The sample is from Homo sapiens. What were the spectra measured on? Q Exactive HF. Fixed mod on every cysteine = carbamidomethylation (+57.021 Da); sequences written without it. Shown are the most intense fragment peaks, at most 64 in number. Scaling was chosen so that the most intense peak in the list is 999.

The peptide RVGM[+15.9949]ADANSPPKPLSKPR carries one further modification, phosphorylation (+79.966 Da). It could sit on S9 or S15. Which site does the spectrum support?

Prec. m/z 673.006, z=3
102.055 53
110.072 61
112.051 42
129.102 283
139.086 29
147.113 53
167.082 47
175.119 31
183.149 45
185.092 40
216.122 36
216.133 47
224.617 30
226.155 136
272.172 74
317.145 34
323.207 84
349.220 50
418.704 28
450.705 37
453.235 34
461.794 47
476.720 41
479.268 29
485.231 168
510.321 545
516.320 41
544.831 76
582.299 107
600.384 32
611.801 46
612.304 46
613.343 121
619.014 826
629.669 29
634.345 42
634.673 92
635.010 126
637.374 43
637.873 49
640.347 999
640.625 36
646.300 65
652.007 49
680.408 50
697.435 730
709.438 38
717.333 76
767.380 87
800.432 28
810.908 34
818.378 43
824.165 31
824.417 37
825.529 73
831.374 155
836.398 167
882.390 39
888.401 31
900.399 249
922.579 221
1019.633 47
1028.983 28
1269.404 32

S9 carries the modification: RVGM[+15.9949]ADANS[+79.9663]PPKPLSKPR. The ions y9²⁺ at 510.321, y6 at 697.435 and y8 at 922.579 fit S9 and not S15.

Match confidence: almost certain, 99%
Marked peaks: y1 175.119, internal-SK 216.133, internal-PK 226.155, y2 272.172, internal-PPK 323.207, y6²⁺ 349.220, b9-H3PO4²⁺ 450.705, y8²⁺ 461.794, y9²⁺ 510.321, y10-H3PO4²⁺ 544.831, b6-CH4SO 582.299, y5 600.384, b12-H3PO4²⁺ 611.801, b12-H3PO4²⁺ M+1 612.304, y12-H3PO4²⁺ 637.374, y12-H3PO4²⁺ M+1 637.873, p-H3PO4³⁺ 640.347, b6 646.300, y6-NH3 680.408, y6 697.435, b7 717.333, b8-CH4SO 767.380, y7 825.529, b8 831.374, b9-H3PO4 900.399, y8 922.579, y9 1019.633